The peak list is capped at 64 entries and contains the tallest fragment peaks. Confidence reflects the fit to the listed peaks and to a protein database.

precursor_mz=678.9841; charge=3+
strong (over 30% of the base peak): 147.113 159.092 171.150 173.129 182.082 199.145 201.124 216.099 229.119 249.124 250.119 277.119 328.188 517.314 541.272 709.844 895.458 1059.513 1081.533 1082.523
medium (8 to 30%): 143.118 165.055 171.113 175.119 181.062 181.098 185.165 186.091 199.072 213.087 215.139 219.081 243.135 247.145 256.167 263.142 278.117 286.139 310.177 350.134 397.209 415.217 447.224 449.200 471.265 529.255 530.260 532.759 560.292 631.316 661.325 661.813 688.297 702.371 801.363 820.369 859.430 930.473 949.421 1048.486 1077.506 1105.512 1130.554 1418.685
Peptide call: SQTNGEPPFYIEVHC[+57.0215]EK
Estimated probability: 90%
Chemical formula: C89H131N23O30S; Theoretical neutral mass: 2033.9153 Da; Mass error: +7.5 ppm; Share of listed intensity explained: 19%; Taxon: Nematostella vectensis; Termini: one end was not made by the enzyme; Order taken from the database: S1-Q2, T3-E6, P8-F9, Y10-I11, E12-E16
Peak labels: y1 (147.11), b2-NH3 (199.07), b2 (216.10), y8-H2O²⁺ (530.26), y10²⁺ (661.33), y11²⁺ (709.84), y6 (801.36), y8-H2O (1059.51), y8 (1077.51), y11 (1418.69)

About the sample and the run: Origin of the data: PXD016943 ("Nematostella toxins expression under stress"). This sample is of Nematostella vectensis origin. Digestion protease: trypsin. How were the spectra acquired? On Q Exactive, using HCD.